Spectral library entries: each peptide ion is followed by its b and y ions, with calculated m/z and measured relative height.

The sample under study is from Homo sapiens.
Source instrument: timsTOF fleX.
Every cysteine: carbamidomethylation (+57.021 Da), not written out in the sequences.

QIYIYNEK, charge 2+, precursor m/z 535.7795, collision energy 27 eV
390.198 40 y3
405.213 51 b3
518.297 19 b4
553.262 100 y4
666.346 81 y5
829.409 80 y6
942.493 48 y7

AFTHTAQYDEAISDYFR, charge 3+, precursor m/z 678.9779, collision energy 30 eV
322.187 23 y2
379.185 8 b7^2+
436.219 77 y7^2+
457.219 64 b4
460.717 63 b8^2+
485.251 24 y3
518.230 41 b9^2+
558.267 25 b5
582.751 57 b10^2+
600.278 56 y4
618.270 45 b11^2+
629.304 35 b6
639.786 38 y10^2+
687.310 100 y5
718.328 45 b13^2+
739.333 32 y12^2+
757.363 41 b7
800.394 41 y6
871.431 60 y7
920.426 45 b8
1000.473 22 y8
1035.453 40 b9
1115.500 6 y9
1164.496 34 b10
1235.533 21 b11

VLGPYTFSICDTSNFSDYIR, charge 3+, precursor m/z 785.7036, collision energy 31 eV
400.701 79 y6^2+
451.266 9 y3
457.722 35 y7^2+
501.238 52 y8^2+
530.297 38 b5
566.293 36 y4
609.275 43 y10^2+
631.345 48 b6
653.325 100 y5
689.291 45 y11^2+
745.833 48 y12^2+
778.413 17 b7
789.349 56 y13^2+
800.394 42 y6
862.883 63 y14^2+
865.445 29 b8
913.407 50 y15^2+
914.437 23 y7
978.529 67 b9
1001.469 23 y8
1043.465 6 y17^2+
1071.975 35 y18^2+
1102.516 21 y9
1128.518 31 y19^2+
1138.560 17 b10
1217.543 29 y10
1253.587 9 b11
1354.635 30 b12
1377.574 30 y11
1441.667 43 b13

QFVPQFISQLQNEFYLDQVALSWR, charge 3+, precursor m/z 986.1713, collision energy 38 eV
448.230 87 y3
561.314 67 y4
859.478 100 y7
860.466 33 b7
974.505 61 y8
1105.566 57 y18^2+
1397.721 71 y11

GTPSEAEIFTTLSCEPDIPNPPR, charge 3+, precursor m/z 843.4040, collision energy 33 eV
369.224 32 y3
453.246 70 y8^2+
517.767 96 y9^2+
543.241 27 b6
580.320 59 y5
597.782 91 y10^2+
641.298 100 y11^2+
672.284 80 b7
693.404 82 y6
785.368 50 b8
808.431 59 y7
872.422 55 y15^2+
905.484 74 y8
928.964 44 y16^2+
932.436 61 b9
1033.484 50 b10
1034.526 52 y9
1134.531 57 b11
1194.557 41 y10
1247.615 65 b12
1281.589 39 y11

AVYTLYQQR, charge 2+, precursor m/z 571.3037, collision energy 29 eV
303.178 27 y2
431.236 12 y3
435.224 8 b4
548.308 26 b5
594.299 81 y4
707.383 100 y5
711.371 10 b6
808.431 62 y6
971.495 45 y7
1070.563 25 y8

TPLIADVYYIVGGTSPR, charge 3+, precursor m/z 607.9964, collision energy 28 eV
312.192 67 b3
517.273 100 y5
574.294 66 y6
673.363 98 y7
710.408 25 b7
786.447 67 y8
873.472 58 b8
1036.535 89 b9
1149.619 34 b10

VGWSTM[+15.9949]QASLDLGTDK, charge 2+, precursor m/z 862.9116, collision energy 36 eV
533.293 100 y5
648.320 53 y6
761.404 20 y7
848.436 84 y8
1047.532 45 y10